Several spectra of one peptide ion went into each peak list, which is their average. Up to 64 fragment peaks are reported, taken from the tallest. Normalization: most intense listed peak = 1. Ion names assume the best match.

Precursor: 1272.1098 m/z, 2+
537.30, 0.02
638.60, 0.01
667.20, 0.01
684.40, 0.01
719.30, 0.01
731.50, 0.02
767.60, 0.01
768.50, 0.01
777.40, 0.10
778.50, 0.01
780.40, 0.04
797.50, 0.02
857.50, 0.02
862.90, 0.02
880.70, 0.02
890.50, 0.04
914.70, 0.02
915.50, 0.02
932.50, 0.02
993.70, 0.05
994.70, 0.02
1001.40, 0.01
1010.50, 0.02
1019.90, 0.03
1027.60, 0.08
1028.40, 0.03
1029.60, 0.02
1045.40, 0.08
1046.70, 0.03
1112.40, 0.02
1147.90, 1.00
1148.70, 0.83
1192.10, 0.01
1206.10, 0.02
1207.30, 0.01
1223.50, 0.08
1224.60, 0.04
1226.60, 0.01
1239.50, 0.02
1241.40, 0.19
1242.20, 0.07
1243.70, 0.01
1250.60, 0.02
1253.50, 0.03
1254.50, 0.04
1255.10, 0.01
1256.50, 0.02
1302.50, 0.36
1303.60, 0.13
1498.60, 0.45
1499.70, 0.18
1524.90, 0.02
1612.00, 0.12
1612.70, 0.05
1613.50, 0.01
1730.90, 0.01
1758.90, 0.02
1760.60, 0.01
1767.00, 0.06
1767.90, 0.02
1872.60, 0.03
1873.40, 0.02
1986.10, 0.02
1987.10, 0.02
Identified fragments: 777.40 y6, 890.50 y7, 1302.50 y11, 1498.60 y13, 1612.00 y14, 1758.90 y15, 1986.10 y17, 993.70 y17++, 1147.90 y20++, 1045.40 b9, 1241.40 b11, 1767.00 b16, 797.50 y14-H2O++, 914.70 b8-H2O, 1027.60 b9-H2O, 1223.50 b11-H2O, 778.50 y6 isotope, 1028.40 b9-H2O isotope, 1303.60 y11 isotope, 1499.70 y13 isotope, 1767.90 b16 isotope, 1987.10 y17 isotope
What it could be:
1. TFPPDLNFLPVPGEELPEEC[+57.0215]SR, 0.99
PTMs: carbamidomethylation on C20 | Molecular formula: C114H171N27O37S | Calculated mass: 2542.2050 Da | Intensity explained: 64% | Backbone bonds with an ion: 8 of 21

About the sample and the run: The sample material stems from Rattus norvegicus. Fragmented using CID. Fragment masses are of low resolution, good to about 0.5 m/z.